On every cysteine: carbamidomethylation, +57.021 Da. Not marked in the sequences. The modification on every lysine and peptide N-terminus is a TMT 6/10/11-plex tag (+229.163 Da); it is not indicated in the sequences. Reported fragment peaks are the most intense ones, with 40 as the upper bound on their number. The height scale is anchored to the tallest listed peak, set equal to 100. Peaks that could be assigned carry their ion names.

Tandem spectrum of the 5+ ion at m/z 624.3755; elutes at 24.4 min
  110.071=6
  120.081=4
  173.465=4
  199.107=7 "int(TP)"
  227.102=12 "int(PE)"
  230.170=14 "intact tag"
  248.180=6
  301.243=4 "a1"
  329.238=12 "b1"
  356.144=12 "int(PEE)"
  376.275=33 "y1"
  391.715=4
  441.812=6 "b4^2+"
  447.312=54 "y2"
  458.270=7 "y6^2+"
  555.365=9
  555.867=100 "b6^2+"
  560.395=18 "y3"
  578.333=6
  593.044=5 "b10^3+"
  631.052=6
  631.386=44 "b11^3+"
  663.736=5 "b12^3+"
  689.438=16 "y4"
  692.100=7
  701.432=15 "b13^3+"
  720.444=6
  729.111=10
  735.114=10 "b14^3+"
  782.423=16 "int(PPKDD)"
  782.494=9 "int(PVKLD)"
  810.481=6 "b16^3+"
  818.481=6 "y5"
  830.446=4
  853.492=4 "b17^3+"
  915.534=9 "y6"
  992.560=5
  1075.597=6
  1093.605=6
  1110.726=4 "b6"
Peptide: VPVKLDPPKDDPITPEELAK (99%)
Share of listed intensity explained: 83% | Backbone bonds with an ion: 13 of 19 | From protein: Putative heme binding protein (CTHT_0052070, G0SDK1)

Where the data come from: Sampled organism(s): Thermochaetoides thermophila. Digestion of the proteins employed trypsin. Recorded with HCD fragmentation (instrument: Q Exactive Plus).